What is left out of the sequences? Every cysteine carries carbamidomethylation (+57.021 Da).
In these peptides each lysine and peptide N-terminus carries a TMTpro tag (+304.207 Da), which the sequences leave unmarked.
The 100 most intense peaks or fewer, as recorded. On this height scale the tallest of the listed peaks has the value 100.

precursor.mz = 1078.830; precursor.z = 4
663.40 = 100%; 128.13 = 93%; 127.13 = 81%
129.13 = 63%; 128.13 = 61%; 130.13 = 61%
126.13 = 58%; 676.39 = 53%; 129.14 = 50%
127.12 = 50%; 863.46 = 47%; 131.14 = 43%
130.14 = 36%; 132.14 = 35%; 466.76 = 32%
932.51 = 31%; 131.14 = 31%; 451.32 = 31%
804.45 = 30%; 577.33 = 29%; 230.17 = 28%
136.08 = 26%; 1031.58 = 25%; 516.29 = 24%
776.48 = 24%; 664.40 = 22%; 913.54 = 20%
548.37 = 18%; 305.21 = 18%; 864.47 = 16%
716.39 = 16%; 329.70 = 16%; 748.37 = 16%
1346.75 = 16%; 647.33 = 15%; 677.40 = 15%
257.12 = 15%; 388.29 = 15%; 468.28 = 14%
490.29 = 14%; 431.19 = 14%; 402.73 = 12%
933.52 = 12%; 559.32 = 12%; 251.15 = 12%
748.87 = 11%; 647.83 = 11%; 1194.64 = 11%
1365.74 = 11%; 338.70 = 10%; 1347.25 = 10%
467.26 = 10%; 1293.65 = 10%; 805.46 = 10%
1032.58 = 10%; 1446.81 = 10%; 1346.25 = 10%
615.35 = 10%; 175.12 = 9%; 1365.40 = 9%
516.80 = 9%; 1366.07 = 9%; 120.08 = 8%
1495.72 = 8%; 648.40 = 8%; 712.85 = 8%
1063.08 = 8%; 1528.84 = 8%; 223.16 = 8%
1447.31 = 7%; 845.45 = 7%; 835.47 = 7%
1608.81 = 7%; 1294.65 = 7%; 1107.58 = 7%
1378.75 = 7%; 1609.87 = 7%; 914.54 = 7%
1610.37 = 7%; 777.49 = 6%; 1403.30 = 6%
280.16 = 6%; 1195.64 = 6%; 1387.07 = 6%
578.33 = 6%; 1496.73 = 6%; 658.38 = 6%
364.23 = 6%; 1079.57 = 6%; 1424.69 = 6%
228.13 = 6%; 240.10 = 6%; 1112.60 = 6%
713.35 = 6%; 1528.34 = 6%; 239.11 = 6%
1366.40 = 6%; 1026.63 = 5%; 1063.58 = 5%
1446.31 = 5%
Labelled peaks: 175.12 = y1+, 490.29 = b2+, 577.33 = b3+, 676.39 = b4+, 804.45 = b5+, 932.51 = b6+, 1031.58 = b7+, 1194.64 = b8+, 559.32 = b3-H2O+, 658.38 = b4-H2O+, 648.40 = a4+, 120.08 = immonium F, 136.08 = immonium Y, 305.21 = cleaved tag, 126.13 = tag reporter, 127.12 = tag reporter, 127.13 = tag reporter, 128.13 = tag reporter, 128.13 = tag reporter, 129.13 = tag reporter, 129.14 = tag reporter, 130.13 = tag reporter, 130.14 = tag reporter, 131.14 = tag reporter, 131.14 = tag reporter, 132.14 = tag reporter, 578.33 = b3+ isotope, 677.40 = b4+ isotope, 805.46 = b5+ isotope, 933.52 = b6+ isotope, 1032.58 = b7+ isotope, 1195.64 = b8+ isotope
Call: GQSVQQVYYSIGALAKSVYEKMFNWM[Oxidation]VTR, 60% / GQSVQQVYYSIGALAKSVYEKM[Oxidation]FNWMVTR, 30%
Protein match: Myosin-6 (Myh6, Q02566)

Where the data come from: This sample is of Mus musculus origin. Sample details: strain: C57BL/6J; material: embryonic heart ventricle; time: embryonic day 15.5; multiplexed genotypes: wild type and homozygous Actn2 p.Met228Thr (6 each). Proteins were cut into peptides with trypsin. Spectra were acquired on Q Exactive HF.